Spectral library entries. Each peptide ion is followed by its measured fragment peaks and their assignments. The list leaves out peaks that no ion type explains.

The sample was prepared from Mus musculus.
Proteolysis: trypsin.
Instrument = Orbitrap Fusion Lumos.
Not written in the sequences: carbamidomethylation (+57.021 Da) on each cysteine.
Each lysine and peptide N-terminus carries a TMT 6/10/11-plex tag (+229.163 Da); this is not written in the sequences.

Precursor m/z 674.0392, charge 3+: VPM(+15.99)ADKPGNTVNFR
- 112.087 | 14 [imm R-NH3]
- 120.081 | 15 [imm F]
- 158.092 | 29 [y1-NH3]
- 175.119 | 110 [y1]
- 230.170 | 1000 [tag ion]
- 269.124 | 16 [internal PGN]
- 301.243 | 668 [a1]
- 305.161 | 30 [y2-NH3]
- 322.187 | 23 [y2]
- 329.238 | 583 [b1]
- 370.172 | 19 [internal PGNT]
- 398.296 | 18 [a2]
- 419.203 | 48 [y3-NH3]
- 426.292 | 13 [b2]
- 431.160 | 20 [internal PM(+15.99)AD]
- 436.230 | 27 [y3]
- 509.328 | 17 [b3-CH4SO]
- 535.298 | 29 [y4]
- 544.330 | 16 [internal ADK]
- 627.364 | 12 [internal DKPG]
- 636.349 | 15 [y5]
- 641.380 | 12 [internal ADKP]
- 652.707 | 263 [parent-CH4SO³⁺]
- 695.392 | 93 [b5-CH4SO]
- 750.386 | 17 [y6]
- 759.392 | 23 [b5]
- 807.410 | 46 [y7]
- 846.439 | 20 [y13²⁺]
- 887.438 | 23 [y8-NH3]
- 904.463 | 261 [y8]
- 1052.650 | 86 [b6-CH4SO]
- 1116.649 | 39 [b6]
- 1261.722 | 444 [y9]
- 1320.769 | 36 [b9-CH4SO]
- 1376.749 | 17 [y10]
- 1421.816 | 46 [b10-CH4SO]
- 1520.883 | 23 [b11-CH4SO]
- 1530.818 | 36 [y12-CH4SO]
- 1627.875 | 382 [y13-CH4SO]
- 1634.923 | 23 [b12-CH4SO]
Match confidence: 0.99

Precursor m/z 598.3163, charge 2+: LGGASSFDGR
- 112.087 | 37 [imm R-NH3]
- 120.080 | 105 [imm F]
- 157.108 | 10 [y1-H2O]
- 158.092 | 125 [y1-NH3]
- 175.119 | 129 [y1]
- 207.113 | 21 [internal SF-CO]
- 215.114 | 118 [y2-NH3]
- 230.170 | 570 [tag ion]
- 232.140 | 1000 [y2]
- 235.107 | 14 [internal SF]
- 263.102 | 19 [internal FD]
- 273.119 | 16 [internal GGAS]
- 315.259 | 149 [a1]
- 330.141 | 50 [y3-NH3]
- 343.254 | 152 [b1]
- 347.167 | 17 [y3]
- 372.281 | 15 [a2]
- 400.275 | 51 [b2]
- 429.300 | 17 [a3]
- 437.166 | 16 [internal SSFD]
- 457.297 | 89 [b3]
- 477.209 | 24 [y4-NH3]
- 500.338 | 57 [a4]
- 528.334 | 111 [b4]
- 564.240 | 16 [y5-NH3]
- 581.267 | 11 [y5]
- 587.371 | 30 [a5]
- 589.312 | 49 [parent-H2O²⁺]
- 615.366 | 118 [b5]
- 668.299 | 31 [y6]
- 674.402 | 63 [a6]
- 684.387 | 69 [b6-H2O]
- 702.397 | 188 [b6]
- 796.359 | 43 [y8]
- 821.471 | 49 [a7]
- 831.456 | 12 [b7-H2O]
- 835.367 | 21 [y9-H2O]
- 849.466 | 62 [b7]
- 853.379 | 231 [y9]
- 946.477 | 16 [b8-H2O]
- 964.492 | 353 [b8]
Match confidence: 0.99

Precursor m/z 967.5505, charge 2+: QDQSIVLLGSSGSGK
- 230.170 | 1000 [tag ion]
- 330.233 | 123 [a1]
- 358.228 | 321 [b1]
- 376.276 | 295 [y1]
- 433.297 | 243 [y2]
- 473.255 | 769 [b2]
- 520.328 | 137 [y3]
- 573.320 | 113 [a3]
- 577.351 | 217 [y4]
- 601.313 | 296 [b3]
- 664.383 | 111 [y5]
- 688.346 | 672 [b4]
- 751.414 | 281 [y6]
- 773.437 | 276 [a5]
- 783.419 | 175 [b5-H2O]
- 801.430 | 712 [b5]
- 808.436 | 802 [y7]
- 900.498 | 948 [b6]
- 921.521 | 408 [y8]
- 1013.583 | 384 [b7]
- 1034.604 | 363 [y9]
- 1126.667 | 204 [b8]
- 1133.674 | 391 [y10]
- 1246.747 | 104 [y11]
- 1333.783 | 194 [y12]
- 1444.811 | 109 [y13-NH3]
- 1576.861 | 108 [y14]
Match confidence: 0.99